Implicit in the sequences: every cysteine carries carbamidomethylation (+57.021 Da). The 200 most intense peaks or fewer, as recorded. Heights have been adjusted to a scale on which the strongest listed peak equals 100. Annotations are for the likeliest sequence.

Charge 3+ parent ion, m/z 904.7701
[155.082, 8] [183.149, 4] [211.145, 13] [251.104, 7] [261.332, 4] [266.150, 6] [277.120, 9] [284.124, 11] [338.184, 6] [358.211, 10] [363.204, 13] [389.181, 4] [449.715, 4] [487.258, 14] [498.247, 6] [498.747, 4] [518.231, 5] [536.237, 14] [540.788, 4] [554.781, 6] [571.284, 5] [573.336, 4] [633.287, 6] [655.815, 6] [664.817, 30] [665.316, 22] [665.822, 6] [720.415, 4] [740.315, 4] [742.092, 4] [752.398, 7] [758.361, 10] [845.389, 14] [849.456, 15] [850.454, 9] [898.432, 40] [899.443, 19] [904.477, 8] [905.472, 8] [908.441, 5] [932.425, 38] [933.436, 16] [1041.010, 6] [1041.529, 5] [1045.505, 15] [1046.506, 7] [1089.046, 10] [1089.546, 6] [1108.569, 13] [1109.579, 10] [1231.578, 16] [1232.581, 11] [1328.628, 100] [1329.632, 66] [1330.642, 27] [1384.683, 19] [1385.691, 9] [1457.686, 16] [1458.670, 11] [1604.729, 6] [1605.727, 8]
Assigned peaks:
1328.628  y11
1329.632  y11 13C
898.432  b8
932.425  y7
664.817  y11++
1330.642  y11 13C2
665.316  y11++ 13C
899.443  b8 13C
1384.683  b12
1457.686  y12
1231.578  y10
933.436  y7 13C
1045.505  y8
845.389  y6
487.258  PLFE internal
536.237  b4
363.204  PPPA internal
211.145  PL internal
1108.569  b10
284.124  EPG internal
1232.581  y10 13C
358.211  PLF internal
758.361  y5
1089.046  y19++
1109.579  b10 13C
1385.691  b12 13C
277.120  FE internal
155.082  PG internal
1605.727  y13 13C
1046.506  y8 13C
251.104  a2
338.184  y2
1604.729  y13
633.287  b5
665.822  y11++ 13C2
655.815  y11-H2O++
554.781  b10++
498.247  b9++
266.150  PPA internal
1089.546  y19++ 13C
518.231  b4-H2O
183.149  PL-CO internal
449.715  b8++
573.336  PPPAPL internal
498.747  b9++ 13C
389.181  b3-H2O
First choice: DYKEPPPAPLFEPGELSSWSFYR
ID confidence: confident, 99%
Alternative assignments: none
Mods: none
Formula: C129H178N28O37
Calculated mass: 2711.2908 Da
Precursor error: -0.8 ppm
Share of listed intensity explained: 88%
Bond coverage: 13 of 22
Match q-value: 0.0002
Precursor neutral mass: 2711.288 Da

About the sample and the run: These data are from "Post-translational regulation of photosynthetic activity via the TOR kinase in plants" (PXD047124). Sample from Nicotiana benthamiana. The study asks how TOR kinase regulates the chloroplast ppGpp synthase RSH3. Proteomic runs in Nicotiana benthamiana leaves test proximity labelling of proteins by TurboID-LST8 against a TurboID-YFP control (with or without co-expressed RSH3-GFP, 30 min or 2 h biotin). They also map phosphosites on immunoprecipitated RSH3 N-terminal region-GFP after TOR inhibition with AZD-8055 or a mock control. Digested with trypsin. Precursors were fragmented using HCD; instrument: Q Exactive.